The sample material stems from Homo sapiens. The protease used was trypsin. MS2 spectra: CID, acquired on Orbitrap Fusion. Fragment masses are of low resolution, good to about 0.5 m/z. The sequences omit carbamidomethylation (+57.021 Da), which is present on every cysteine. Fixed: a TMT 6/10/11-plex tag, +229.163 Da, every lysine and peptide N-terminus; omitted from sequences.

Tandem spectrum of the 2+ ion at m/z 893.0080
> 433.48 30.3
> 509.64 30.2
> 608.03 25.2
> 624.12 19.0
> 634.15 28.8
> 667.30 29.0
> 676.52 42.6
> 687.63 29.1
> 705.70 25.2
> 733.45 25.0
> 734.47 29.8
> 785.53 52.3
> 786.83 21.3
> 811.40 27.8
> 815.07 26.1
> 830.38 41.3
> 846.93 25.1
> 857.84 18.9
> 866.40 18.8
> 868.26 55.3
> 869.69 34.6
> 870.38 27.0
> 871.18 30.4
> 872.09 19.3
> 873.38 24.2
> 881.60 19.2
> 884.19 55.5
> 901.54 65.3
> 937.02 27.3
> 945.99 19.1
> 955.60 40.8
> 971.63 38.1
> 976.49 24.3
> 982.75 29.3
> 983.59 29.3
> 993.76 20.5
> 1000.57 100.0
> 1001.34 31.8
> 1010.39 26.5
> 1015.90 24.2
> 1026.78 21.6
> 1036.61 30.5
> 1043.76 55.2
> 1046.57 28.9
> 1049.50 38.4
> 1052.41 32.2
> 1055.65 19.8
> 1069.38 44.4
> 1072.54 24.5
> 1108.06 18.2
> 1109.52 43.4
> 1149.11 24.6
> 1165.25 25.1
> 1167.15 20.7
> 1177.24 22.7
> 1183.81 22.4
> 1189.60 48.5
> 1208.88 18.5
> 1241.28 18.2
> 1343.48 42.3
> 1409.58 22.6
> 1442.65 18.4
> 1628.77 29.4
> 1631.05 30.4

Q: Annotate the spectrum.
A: 433.48 = y_2, 667.30 = y_4, 830.38 = y_5, 901.54 = y_6, 1000.57 = y_7, 785.53 = b_5, 955.60 = b_7, 1189.60 = b_9, 1409.58 = b_11, 983.59 = y_7-NH3, 866.40 = b_6-H2O, 884.19 = p-H2O^2+

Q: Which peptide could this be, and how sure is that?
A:
#1 DVLLDVAYAYGK, probability 90%

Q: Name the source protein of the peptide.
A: FAST kinase domain-containing protein 4 (TBRG4, Q969Z0), residues 293 to 304.

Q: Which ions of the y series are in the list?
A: y2, y4, y5, y6 and y7.